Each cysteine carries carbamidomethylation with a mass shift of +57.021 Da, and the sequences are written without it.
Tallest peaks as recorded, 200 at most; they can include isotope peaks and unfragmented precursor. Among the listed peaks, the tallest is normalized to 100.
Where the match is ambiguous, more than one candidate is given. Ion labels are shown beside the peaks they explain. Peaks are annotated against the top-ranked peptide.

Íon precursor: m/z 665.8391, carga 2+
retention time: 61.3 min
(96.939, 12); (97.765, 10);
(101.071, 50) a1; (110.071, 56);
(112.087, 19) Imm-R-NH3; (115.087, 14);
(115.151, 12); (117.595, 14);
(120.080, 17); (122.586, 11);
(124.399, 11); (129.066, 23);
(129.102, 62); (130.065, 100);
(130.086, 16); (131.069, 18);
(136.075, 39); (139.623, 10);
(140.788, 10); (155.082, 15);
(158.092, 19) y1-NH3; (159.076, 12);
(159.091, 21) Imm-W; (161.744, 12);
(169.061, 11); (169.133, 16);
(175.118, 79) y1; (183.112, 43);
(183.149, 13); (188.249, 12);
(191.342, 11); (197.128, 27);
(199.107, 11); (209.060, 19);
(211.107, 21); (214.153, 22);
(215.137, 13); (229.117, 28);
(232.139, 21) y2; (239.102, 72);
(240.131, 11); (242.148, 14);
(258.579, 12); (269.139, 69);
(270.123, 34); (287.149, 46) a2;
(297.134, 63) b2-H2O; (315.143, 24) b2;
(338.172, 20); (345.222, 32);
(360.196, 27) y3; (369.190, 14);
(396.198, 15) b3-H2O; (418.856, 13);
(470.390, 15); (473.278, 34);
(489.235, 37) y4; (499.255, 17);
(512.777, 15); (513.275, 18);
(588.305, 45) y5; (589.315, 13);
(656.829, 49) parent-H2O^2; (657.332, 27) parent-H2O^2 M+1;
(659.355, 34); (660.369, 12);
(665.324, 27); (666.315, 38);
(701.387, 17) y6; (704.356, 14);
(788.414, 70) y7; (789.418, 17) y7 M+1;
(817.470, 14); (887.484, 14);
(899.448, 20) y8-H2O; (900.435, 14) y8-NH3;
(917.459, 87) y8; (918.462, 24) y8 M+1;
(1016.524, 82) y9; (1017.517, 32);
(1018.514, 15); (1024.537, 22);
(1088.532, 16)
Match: QWVESLVEQGR
Est. probability: 99%
Mods: none
Theoretical neutral mass: 1329.6677 Da
Explained intensity: 39%
Organism: Nitrospira moscoviensis
Observed mass: 1329.664 Da

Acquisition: The sample originates from Nitrospira moscoviensis. The sample: run type: fraction series; strain: M-1; genome: NZ_CP011801.1; material: cells; medium: NOB mineral salts medium with nitrite; setting: membrane bioreactor, steady state; extract: soluble protein fraction, high pH reversed-phase fractionated; fraction: high pH fraction 4. Proteins were proteolysed with trypsin. Acquired on Q Exactive.